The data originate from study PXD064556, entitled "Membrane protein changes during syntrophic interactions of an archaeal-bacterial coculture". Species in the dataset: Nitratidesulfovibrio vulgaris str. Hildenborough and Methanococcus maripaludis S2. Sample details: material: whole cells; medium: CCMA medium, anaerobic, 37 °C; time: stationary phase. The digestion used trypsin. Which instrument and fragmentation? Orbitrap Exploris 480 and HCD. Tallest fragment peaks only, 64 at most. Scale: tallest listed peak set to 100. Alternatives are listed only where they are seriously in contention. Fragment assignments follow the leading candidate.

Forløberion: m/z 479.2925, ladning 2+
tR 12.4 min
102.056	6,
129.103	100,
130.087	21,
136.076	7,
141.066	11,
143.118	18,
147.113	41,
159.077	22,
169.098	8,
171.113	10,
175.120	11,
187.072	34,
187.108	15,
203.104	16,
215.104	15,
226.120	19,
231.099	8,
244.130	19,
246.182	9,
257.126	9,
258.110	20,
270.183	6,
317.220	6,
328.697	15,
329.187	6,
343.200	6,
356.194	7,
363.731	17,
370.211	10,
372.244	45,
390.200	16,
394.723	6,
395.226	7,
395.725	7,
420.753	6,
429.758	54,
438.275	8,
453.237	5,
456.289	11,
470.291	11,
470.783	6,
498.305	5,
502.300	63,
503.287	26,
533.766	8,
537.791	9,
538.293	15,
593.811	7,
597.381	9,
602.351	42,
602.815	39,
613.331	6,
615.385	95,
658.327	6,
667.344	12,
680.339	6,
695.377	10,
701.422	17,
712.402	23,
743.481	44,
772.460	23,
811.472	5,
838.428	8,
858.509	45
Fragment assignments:
* 147.11 = y1
* 246.18 = y2
* 317.22 = y3
* 502.30 = y5
* 615.39 = y6
* 743.48 = y7
* 372.24 = y7²⁺
* 858.51 = y8
* 429.76 = y8²⁺
* 215.10 = b2
* 343.20 = b3
* 712.40 = b7
* 811.47 = b8
* 129.10 = y1-H2O
* 130.09 = y1-NH3
* 363.73 = y7-NH3²⁺
* 420.75 = y8-H2O²⁺
* 438.28 = b4-H2O
* 695.38 = b7-NH3
* 187.11 = a2
* 470.29 = p-H2O²⁺
* 470.78 = p-NH3²⁺
* 143.12 = int AV-CO
* 171.11 = int AV
* 244.13 = int DK
* 257.13 = int ANA
* 356.19 = int ANAV
* 370.21 = int LANA
Peptide: VDKLANAVK 99%
Elemental formula: C42H76N12O13; Monoisotopic mass: 956.5655 Da; Precursor mass error: +5.2 ppm; Cleavages seen: 7 of 8; Organism: Nitratidesulfovibrio vulgaris; Precursor neutral mass: 956.570 Da; Peptide ends: one end was not made by the enzyme